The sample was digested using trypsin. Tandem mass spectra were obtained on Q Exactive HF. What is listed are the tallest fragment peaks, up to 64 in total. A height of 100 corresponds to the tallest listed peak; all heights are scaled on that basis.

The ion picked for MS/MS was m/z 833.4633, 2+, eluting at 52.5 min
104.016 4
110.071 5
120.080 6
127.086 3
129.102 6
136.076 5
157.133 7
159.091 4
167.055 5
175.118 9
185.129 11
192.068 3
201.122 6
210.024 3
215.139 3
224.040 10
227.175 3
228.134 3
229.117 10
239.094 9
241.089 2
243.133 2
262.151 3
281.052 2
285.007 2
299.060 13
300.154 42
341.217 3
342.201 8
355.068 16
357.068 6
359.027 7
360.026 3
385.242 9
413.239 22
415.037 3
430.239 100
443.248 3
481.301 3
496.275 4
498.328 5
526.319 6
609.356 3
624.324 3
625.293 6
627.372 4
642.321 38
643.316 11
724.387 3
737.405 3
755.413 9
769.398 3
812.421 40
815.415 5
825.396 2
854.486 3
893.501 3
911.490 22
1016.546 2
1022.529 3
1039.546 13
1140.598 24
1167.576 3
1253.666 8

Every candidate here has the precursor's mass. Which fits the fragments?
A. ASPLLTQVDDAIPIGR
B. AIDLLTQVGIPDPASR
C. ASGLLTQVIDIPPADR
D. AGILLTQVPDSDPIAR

Select B (AIDLLTQVGIPDPASR). b and y ions matched: 1 for A, 16 for B, 1 for C and 1 for D.

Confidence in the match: confident
Ion assignments:
| m/z | ion |
|---|---|
| 430.239 | y4 |
| 300.154 | b3 |
| 812.421 | y8 |
| 642.321 | y6 |
| 1140.598 | y11 |
| 911.490 | y9 |
| 413.239 | b4 |
| 1039.546 | y10 |
| 185.129 | b2 |
| 229.117 | int ID |
| 385.242 | a4 |
| 175.118 | y1 |
| 755.413 | y7 |
| 342.201 | int IDL |
| 1253.666 | y12 |
| 157.133 | a2 |
| 201.122 | int ID-CO |
| 526.319 | b5 |
| 625.293 | y6-NH3 |
| 498.328 | a5 |
| 627.372 | b6 |
| 227.175 | int LL |
| 215.139 | int LT |
| 609.356 | b6-H2O |
| 1022.529 | y10-NH3 |
| 737.405 | b7-H2O |
| 443.248 | int DLLT |
| 893.501 | b9-H2O |
| 262.151 | y2 |
| 854.486 | b8 |
| 228.134 | int QV |